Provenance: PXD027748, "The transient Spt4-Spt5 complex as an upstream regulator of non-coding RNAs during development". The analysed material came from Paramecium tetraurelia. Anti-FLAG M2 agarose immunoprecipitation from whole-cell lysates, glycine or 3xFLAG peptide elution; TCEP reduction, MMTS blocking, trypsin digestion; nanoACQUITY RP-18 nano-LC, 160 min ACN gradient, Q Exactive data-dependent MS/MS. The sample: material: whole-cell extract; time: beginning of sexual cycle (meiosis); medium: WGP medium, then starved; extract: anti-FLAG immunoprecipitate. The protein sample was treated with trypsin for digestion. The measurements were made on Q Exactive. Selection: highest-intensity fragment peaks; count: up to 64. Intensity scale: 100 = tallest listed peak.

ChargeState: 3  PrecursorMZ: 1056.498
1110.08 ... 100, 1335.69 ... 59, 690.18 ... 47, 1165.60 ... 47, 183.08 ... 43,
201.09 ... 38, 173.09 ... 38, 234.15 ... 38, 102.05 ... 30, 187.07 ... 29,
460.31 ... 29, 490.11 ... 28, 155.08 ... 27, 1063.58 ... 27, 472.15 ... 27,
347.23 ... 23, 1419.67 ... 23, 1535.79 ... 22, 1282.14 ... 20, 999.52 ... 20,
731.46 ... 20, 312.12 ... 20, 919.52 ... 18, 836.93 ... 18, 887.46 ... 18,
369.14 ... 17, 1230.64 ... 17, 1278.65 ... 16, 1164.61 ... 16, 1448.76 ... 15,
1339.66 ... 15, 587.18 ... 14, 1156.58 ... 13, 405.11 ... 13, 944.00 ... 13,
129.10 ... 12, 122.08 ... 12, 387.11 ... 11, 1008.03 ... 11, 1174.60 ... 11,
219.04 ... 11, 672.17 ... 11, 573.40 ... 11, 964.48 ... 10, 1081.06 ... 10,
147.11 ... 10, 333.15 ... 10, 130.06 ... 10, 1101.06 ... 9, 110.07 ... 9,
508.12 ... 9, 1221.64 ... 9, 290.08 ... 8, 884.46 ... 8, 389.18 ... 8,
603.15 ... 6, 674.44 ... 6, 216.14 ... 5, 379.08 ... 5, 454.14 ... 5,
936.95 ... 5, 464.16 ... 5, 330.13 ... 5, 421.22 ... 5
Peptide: EAEGCDCLQGFQITHSLGGGTGSGMGTLLISK
Certainty: 99%
Theoretical neutral mass: 3166.4733 Da; Matched intensity: 79%; Cleavages seen: 24 of 31; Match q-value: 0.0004; Precursor neutral mass: 3166.472 Da; Order not fixed by the main ion series: E1-E3, G4-C5, L8-Q9, G10-F11, G22-S23, G24-M25
Peak labels: 102.05 a(1), 110.07 imm(H), 129.10 y(1)-H2O, 147.11 y(1), 173.09 a(2), 183.08 b(2)-H2O, 187.07 int. EG, 216.14 y(2)-H2O, 219.04 int. CD, 234.15 y(2), 290.08 int. EGC, 312.12 b(3)-H2O, 330.13 b(3), 333.15 int. QGF, 347.23 y(3), 369.14 b(4)-H2O, 460.31 y(4), 472.15 b(5)-H2O, 573.40 y(5), 587.18 b(6)-H2O, 674.44 y(6), 690.18 b(7)-H2O, 731.46 y(7), 836.93 y(18) 2+, 887.46 y(19) 2+, 919.52 y(9), 944.00 y(20) 2+, 999.52 y(21)-NH3 2+, 1008.03 y(21) 2+, 1063.58 y(11), 1101.06 y(23)-H2O 2+, 1110.08 y(23) 2+, 1164.61 y(12), 1165.60 y(24)-NH3 2+, 1221.64 y(13), 1230.64 y(25) 2+, 1278.65 y(14), 1282.14 y(26) 2+, 1335.69 y(15), 1339.66 y(27) 2+, 1419.67 y(29) 2+, 1448.76 y(16), 1535.79 y(17)